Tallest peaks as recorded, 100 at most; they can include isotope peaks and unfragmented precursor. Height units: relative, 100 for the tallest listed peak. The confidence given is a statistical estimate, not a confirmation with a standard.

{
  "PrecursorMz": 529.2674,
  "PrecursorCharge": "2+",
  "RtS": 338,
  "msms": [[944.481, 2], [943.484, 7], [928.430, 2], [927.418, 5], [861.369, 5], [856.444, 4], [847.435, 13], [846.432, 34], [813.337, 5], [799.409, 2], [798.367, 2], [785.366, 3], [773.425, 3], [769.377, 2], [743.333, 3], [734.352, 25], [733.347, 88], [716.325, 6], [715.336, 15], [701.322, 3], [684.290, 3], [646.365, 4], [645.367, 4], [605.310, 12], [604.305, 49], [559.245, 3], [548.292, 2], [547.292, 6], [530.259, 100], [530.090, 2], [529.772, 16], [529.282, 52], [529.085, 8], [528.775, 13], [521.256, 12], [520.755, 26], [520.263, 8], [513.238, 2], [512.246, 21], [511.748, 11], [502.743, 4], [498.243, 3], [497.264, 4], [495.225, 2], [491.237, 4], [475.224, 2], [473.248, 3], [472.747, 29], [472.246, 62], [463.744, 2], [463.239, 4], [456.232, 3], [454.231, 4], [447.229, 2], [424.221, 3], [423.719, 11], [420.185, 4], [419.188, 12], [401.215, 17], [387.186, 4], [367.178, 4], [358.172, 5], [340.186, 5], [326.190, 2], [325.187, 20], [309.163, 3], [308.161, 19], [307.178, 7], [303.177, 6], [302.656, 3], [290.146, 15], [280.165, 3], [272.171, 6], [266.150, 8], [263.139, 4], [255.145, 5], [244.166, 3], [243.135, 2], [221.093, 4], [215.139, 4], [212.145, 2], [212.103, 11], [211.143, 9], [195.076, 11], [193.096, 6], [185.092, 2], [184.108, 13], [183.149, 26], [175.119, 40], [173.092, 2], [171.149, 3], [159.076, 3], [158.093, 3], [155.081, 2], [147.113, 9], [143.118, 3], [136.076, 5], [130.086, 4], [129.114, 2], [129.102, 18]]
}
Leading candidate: NPIEGKEDR, probability 99%
Modifications: none; Molecular formula: C43H72N14O17; Monoisotopic mass: 1056.5200 Da; Mass error: +0.2 ppm
Explained peaks: y1+ at 175.119; y2+ at 290.146; y3+ at 419.188; y5+ at 604.305; y5++ at 302.656; y6+ at 733.347; y6++ at 367.178; y7+ at 846.432; y7++ at 423.719; y8+ at 943.484; y8++ at 472.246; b2+ at 212.103; b3+ at 325.187; b4+ at 454.231; y1-NH3+ at 158.093; y6-H2O+ at 715.336; y6-NH3+ at 716.325; y6-H2O++ at 358.172; y8-H2O++ at 463.239; b2-NH3+ at 195.076; b3-H2O+ at 307.178; b3-NH3+ at 308.161; a2+ at 184.108; precursor-H2O++ at 520.263; precursor-NH3++ at 520.755; int PI-CO at 183.149; int PI at 211.143; int IE-CO at 215.139; int IE at 243.135; int PIE at 340.186; Imm-R at 129.114; int PI isotope at 212.145; b3-NH3+ isotope at 309.163; b3+ isotope at 326.190; y7++ isotope at 424.221; y8-H2O++ isotope at 463.744; y8++ isotope at 472.747; y8++ 2nd isotope at 473.248; precursor-NH3++ isotope at 521.256; y5+ isotope at 605.310; y6+ isotope at 734.352; y7+ isotope at 847.435; y8+ isotope at 944.481

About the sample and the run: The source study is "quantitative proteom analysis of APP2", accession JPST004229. organism=Arabidopsis thaliana. Proteolysis was carried out with trypsin. The measurements used Orbitrap Exploris 480 as the mass spectrometer and HCD for fragmentation.